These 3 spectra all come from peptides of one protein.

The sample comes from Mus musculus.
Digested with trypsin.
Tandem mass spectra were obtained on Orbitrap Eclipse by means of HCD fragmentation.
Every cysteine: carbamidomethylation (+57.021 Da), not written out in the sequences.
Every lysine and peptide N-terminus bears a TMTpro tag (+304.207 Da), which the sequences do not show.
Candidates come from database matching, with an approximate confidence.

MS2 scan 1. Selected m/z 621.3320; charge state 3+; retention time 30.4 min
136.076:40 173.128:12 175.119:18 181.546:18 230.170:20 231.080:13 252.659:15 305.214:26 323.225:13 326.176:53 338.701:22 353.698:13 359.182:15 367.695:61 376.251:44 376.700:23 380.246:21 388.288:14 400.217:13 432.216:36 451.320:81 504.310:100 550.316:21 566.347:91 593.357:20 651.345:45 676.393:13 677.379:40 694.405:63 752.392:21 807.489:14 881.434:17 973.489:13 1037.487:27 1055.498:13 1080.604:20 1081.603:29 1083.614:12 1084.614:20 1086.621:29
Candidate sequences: {"AQM[Oxidation]TESSLQDK": 0.99}
Interpreted peaks:
mz,ion
305.21,whole tag
338.70,y3-18^2
376.25,b1
451.32,y1
504.31,b2
566.35,y2
651.35,b3
676.39,y3-18
677.38,y3-17
694.41,y3
752.39,b4
807.49,y4
881.43,b5
1037.49,b7-18
1055.50,b7

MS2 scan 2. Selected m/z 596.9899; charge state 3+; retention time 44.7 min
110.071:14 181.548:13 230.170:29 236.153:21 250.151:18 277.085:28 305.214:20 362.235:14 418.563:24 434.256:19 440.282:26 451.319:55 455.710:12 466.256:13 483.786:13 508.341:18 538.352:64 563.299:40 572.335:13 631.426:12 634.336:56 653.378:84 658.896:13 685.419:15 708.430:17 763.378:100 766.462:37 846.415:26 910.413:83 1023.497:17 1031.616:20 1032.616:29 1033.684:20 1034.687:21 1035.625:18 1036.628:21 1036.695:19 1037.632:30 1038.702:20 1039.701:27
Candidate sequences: {"EEAEM[Oxidation]ILDSK": 0.99}
Interpreted peaks:
mz,ion
277.09,internal EM[Oxidation]
305.21,whole tag
434.26,b1
451.32,y1
538.35,y2
563.30,b2
634.34,b3
653.38,y3
763.38,b4
766.46,y4
846.42,b5-64
910.41,b5
1023.50,b6

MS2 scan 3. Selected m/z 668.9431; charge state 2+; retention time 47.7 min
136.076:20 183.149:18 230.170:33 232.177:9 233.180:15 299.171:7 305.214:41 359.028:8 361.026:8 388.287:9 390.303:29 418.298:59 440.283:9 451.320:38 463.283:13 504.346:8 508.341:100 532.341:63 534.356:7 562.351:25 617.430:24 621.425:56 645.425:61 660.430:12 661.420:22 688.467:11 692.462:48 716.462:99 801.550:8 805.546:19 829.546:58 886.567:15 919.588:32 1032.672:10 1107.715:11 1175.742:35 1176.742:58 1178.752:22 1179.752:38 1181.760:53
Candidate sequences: {"LNLAIGK": 0.99}
Interpreted peaks:
mz,ion
299.17,internal NLA
305.21,whole tag
390.30,a1
418.30,b1
451.32,y1
504.35,a2
508.34,y2
532.34,b2
617.43,a3
621.43,y3
645.43,b3
660.43,precursor-17^2
688.47,a4
692.46,y4
716.46,b4
801.55,a5
805.55,y5
829.55,b5
886.57,b6
919.59,y6

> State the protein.
Nesprin-1 (Syne1, Q6ZWR6).